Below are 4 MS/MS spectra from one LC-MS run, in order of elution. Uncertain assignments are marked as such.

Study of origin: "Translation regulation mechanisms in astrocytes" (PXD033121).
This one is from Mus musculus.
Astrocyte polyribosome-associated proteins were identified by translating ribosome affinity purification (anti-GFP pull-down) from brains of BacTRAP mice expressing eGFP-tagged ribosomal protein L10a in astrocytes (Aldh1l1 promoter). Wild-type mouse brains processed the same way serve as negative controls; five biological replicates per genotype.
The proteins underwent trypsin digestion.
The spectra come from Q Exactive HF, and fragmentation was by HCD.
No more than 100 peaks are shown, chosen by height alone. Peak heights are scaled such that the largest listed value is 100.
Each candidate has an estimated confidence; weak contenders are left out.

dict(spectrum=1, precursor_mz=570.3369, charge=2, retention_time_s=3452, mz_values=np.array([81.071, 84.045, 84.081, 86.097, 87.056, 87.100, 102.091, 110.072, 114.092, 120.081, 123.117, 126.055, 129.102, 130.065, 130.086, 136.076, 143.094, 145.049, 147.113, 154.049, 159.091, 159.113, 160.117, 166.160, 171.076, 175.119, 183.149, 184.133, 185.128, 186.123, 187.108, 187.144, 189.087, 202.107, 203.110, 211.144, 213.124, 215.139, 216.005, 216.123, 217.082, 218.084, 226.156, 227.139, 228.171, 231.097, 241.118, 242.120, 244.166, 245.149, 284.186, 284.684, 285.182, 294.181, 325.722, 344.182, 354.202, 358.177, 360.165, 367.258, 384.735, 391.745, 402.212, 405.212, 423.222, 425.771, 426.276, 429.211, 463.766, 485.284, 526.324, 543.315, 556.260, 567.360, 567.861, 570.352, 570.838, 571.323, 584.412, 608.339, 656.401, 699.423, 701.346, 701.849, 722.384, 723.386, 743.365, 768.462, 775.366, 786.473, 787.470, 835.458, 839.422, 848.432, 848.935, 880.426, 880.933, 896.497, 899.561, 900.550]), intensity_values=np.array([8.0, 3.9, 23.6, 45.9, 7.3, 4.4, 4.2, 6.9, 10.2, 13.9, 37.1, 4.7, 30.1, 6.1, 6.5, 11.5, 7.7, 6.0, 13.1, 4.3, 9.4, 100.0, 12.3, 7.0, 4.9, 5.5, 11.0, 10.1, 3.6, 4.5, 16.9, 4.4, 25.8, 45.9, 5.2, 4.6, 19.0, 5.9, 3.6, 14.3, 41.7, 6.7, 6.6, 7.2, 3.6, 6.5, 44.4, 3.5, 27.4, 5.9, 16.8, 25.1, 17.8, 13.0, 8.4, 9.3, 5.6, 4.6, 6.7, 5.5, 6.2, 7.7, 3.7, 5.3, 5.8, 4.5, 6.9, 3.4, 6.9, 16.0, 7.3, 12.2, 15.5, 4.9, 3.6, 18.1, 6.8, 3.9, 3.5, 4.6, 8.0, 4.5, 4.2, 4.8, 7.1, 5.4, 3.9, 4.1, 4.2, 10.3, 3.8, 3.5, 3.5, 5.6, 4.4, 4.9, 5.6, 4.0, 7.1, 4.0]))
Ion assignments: immonium K-NH3 = 84.081, immonium L/I = 86.097, immonium L/I iso1 = 87.100, y1-H2O = 129.102, y1-NH3 = 130.086, y1 = 147.113, a2 = 213.124, y2-H2O = 226.156, y2-NH3 = 227.139, b2 = 241.118, b2 iso1 = 242.120, y2 = 244.166, b3 = 354.202, y7-H2O 2+ = 384.735, b4-H2O = 423.222, b5 = 556.260, y5 = 584.412, y7-H2O = 768.462, y7 = 786.473, y7 iso1 = 787.470, y8 = 899.561
Peptide matches:
1. (+26)-VDISDVKIPK (prob. 85%)
2. anything else (prob. 15%)
Precursor mass error: -0.5 ppm
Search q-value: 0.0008
Precursor neutral mass: 1138.659 Da
Residues the ladder does not order: V1-D2, S4-D5, V6-I8

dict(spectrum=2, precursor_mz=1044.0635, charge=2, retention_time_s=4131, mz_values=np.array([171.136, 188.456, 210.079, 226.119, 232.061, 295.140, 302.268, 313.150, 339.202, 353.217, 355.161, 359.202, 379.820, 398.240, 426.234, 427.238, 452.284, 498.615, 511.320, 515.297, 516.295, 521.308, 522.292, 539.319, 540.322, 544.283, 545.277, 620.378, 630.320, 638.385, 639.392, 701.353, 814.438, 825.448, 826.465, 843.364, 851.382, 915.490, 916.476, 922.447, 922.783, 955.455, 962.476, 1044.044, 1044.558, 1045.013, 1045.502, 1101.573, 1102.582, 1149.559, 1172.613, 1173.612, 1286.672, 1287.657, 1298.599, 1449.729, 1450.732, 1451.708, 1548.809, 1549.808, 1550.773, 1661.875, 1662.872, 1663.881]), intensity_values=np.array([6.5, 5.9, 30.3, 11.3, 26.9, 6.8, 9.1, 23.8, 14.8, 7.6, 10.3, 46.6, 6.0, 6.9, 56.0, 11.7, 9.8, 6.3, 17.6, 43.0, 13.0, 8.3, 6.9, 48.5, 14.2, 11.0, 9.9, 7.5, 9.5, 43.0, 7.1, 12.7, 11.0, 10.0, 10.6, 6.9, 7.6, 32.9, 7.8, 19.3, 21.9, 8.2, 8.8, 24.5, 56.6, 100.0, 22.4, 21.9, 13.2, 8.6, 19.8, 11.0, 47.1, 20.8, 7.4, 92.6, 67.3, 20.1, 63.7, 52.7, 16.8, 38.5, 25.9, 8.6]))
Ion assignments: int(PQ) = 226.119, b3-H2O = 295.140, b3 = 313.150, int(PQL) = 339.202, y3 = 359.202, a4 = 398.240, b4 = 426.234, b4 iso1 = 427.238, int(PQLL) = 452.284, a5 = 511.320, y5 = 515.297, y5 iso1 = 516.295, b5-H2O = 521.308, b5-NH3 = 522.292, b5 = 539.319, b5 iso1 = 540.322, b6-H2O = 620.378, y6 = 630.320, b6 = 638.385, b6 iso1 = 639.392, y7 = 701.353, y8 = 814.438, b8 = 915.490, y10 = 1101.573, y10 iso1 = 1102.582, b10 = 1172.613, b10 iso1 = 1173.612, y12 = 1286.672, y13 = 1449.729, y13 iso1 = 1450.732, y14 = 1548.809, y14 iso1 = 1549.808, y15 = 1661.875, y15 iso1 = 1662.872, y15 iso2 = 1663.881
Peptide matches:
1. SPQLLVYNAK(cm)TLADGVPSR (prob. 75%)
2. anything else (prob. 25%)
Precursor neutral mass: 2086.112 Da

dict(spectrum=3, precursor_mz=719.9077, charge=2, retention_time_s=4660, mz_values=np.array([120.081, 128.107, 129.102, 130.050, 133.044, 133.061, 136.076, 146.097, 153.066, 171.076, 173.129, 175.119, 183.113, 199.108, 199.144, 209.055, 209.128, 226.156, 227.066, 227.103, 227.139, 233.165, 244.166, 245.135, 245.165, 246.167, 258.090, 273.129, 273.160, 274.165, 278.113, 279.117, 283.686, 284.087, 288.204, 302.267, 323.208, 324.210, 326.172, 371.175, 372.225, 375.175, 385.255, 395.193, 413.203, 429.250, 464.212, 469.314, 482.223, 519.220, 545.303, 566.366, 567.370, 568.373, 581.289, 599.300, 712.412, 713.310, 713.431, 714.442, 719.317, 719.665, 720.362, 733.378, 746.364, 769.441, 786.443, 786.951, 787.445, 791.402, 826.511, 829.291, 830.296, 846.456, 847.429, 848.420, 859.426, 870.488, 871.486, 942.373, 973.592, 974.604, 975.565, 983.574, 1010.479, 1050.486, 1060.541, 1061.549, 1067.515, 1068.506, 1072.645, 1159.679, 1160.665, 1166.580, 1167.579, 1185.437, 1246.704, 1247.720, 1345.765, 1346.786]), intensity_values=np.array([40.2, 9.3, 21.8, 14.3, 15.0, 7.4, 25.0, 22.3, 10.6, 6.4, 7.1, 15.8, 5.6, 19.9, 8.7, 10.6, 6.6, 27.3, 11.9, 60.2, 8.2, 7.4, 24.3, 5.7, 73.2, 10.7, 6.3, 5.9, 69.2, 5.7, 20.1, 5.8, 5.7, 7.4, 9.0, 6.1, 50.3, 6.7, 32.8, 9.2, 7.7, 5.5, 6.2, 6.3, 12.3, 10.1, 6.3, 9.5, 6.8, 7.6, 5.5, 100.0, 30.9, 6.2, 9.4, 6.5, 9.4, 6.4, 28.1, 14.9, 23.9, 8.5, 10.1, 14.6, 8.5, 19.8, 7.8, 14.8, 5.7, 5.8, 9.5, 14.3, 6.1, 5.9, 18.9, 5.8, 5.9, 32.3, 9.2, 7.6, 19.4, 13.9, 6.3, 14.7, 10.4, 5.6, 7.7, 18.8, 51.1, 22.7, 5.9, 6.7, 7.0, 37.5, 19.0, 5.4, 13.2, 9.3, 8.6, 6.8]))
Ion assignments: a1 = 128.107, y1 = 175.119, a2 = 199.144, b2-H2O = 209.128, b2 = 227.139, y2 = 288.204, y3 = 385.255, y6 = 712.412, y7 = 769.441, y8 = 870.488, y8 iso1 = 871.486, y9 = 983.574, b12-H2O = 1246.704
Peptide matches:
1. (ac)-LATQLTGPVMPIR (prob. 35%)
2. anything else (prob. 65%)
Precursor neutral mass: 1437.801 Da

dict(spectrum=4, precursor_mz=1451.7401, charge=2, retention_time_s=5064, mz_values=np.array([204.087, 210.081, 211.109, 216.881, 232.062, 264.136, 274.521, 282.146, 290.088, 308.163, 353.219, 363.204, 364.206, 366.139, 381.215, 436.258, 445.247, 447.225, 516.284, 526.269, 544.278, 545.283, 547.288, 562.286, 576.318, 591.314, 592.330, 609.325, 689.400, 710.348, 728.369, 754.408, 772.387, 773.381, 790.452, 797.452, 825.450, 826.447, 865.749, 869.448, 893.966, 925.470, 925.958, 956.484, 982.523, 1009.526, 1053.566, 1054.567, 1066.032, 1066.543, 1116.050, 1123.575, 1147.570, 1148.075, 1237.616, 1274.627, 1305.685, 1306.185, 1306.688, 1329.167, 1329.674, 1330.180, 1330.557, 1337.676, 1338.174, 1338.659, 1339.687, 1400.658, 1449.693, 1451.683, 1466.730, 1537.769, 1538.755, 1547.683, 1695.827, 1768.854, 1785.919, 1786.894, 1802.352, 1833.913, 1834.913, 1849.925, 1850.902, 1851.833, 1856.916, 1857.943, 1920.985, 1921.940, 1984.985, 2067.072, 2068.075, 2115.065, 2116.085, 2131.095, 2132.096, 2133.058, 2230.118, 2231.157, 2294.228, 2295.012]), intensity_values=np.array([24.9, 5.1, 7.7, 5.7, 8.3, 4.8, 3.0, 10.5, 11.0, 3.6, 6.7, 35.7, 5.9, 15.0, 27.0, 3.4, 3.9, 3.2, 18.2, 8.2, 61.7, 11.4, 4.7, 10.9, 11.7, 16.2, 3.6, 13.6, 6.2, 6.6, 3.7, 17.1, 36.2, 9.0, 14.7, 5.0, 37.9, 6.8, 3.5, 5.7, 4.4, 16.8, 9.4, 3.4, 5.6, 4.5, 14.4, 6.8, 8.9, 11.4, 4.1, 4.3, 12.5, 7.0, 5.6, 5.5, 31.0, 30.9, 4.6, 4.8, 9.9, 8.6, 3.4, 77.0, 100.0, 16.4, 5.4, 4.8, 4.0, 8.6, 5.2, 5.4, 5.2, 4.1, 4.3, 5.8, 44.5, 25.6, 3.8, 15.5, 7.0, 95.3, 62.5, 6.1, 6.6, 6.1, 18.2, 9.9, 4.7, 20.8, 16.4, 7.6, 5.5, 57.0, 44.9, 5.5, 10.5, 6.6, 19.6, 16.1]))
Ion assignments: b2-H2O = 211.109, int(PPS-H2O) = 264.136, int(PPS) = 282.146, b3-H2O = 308.163, int(PPSV) = 381.215, int(PLAPG) = 436.258, int(YPLA) = 445.247, int(PSVY) = 447.225, int(PPSVY) = 544.278, int(PPSVY) iso1 = 545.283, y5 = 576.318, b6-H2O = 591.314, b6 = 609.325, y6 = 689.400, b7 = 772.387, y7 = 790.452, b8 = 869.448, y18 2+ = 925.470, b9 = 982.523, b10 = 1053.566, b10 iso1 = 1054.567, y21 2+ = 1066.032, y21 2+ iso1 = 1066.543, y10 = 1123.575, y22 2+ = 1147.570, y22 2+ iso1 = 1148.075, y11 = 1237.616, y26-CH4SO 2+ = 1305.685, y26-CH4SO 2+ iso1 = 1306.185, y26-CH4SO 2+ iso2 = 1306.688, y26-NH3 2+ = 1329.167, y26-NH3 2+ iso1 = 1329.674, y26-NH3 2+ iso2 = 1330.180, y26 2+ = 1337.676, y26 2+ iso1 = 1338.174, y12 = 1338.659, y13-NH3 = 1449.693, y13 = 1466.730, y14 = 1537.769, y16 = 1695.827, y18-CH4SO = 1785.919, y18 = 1849.925, y19 = 1920.985, y21 = 2131.095, y21 iso1 = 2132.096
Peptide matches:
1. (+26)-TTPPSVYPLAPGSAAQTNSM(ox)VTLGC(cam)LVK (prob. 90%)
Precursor mass error: +1.4 ppm
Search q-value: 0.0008
Precursor neutral mass: 2901.466 Da
Residues the ladder does not order: T1-T2, P3-V6, P11-G12, S13-A14, S19-V21, G24-K28